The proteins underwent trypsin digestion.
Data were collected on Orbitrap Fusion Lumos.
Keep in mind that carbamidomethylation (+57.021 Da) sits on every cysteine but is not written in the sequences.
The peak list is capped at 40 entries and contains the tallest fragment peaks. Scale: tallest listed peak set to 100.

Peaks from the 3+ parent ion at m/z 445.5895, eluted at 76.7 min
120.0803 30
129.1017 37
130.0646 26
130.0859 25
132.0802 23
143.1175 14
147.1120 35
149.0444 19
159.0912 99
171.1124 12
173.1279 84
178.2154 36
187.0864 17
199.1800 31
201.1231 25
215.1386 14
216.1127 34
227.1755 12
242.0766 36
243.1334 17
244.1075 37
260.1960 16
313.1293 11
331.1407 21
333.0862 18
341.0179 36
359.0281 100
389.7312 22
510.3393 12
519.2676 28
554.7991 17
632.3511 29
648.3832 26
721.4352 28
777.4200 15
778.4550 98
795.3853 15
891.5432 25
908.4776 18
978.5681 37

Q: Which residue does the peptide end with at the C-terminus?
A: Lysine, symbol K.

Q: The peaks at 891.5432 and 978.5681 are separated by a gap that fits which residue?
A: The two peaks differ by 87.0249; this matches serine (S), residue mass 87.0320.

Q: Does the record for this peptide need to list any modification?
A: No modifications to list.

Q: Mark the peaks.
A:
129.1017 → y1-H2O
130.0859 → y1-NH3
143.1175 → a2
147.1120 → y1
159.0912 → immonium W
171.1124 → b2
260.1960 → y2
313.1293 → int GWS-H2O
331.1407 → int GWS
389.7312 → y7 2+
510.3393 → y4
721.4352 → y6
778.4550 → y7
891.5432 → y8
978.5681 → y9

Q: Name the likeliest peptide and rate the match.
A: LGWSIGPNHLIK
ID confidence: 0.99

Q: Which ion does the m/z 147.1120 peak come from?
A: m/z 147.1120 = y1; the last residue (K), charge 1+.